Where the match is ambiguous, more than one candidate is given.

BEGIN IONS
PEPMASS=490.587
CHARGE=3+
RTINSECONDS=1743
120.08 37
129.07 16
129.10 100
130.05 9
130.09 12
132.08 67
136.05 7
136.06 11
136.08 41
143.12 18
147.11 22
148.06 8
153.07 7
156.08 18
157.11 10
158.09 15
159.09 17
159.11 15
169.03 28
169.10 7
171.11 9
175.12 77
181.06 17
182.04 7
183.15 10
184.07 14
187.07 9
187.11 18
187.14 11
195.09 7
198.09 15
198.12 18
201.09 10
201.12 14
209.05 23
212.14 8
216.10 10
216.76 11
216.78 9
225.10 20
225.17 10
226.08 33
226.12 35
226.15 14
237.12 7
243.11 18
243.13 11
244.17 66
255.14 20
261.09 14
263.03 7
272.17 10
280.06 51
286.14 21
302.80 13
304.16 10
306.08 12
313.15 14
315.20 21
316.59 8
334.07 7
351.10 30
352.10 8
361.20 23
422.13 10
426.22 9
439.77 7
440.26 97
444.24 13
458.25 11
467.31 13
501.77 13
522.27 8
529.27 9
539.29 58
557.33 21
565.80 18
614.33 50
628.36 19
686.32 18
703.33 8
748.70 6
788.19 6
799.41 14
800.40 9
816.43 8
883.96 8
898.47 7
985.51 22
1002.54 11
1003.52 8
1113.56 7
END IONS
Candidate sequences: {"NQPQSVLNERER": "99%"}
Molecular formula: C59H100N22O22
Calculated mass: 1468.7383 Da
Bonds covered: 8 of 11
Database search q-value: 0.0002
Precursor neutral mass: 1468.739 Da
Order not shown by the fragments: N1-Q2, N8-R10
Peak assignments: {"157.11": "y1-H2O", "158.09": "y1-NH3", "175.12": "y1", "225.10": "b2-H2O", "226.08": "b2-NH3", "243.11": "b2", "304.16": "y2", "313.15": "internal PQS", "458.25": "y7²⁺", "501.77": "y8²⁺", "565.80": "y9²⁺", "614.33": "y10²⁺", "686.32": "y5-NH3", "703.33": "y5", "799.41": "y6-NH3", "816.43": "y6", "898.47": "y7-NH3", "985.51": "y8-NH3", "1002.54": "y8", "1113.56": "y9-NH3"}

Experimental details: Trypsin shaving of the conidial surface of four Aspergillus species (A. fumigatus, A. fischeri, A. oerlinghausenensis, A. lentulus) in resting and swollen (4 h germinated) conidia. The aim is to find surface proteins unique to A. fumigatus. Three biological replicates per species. The peptides come from proteins digested with trypsin. Mass spectrometer: Q Exactive HF.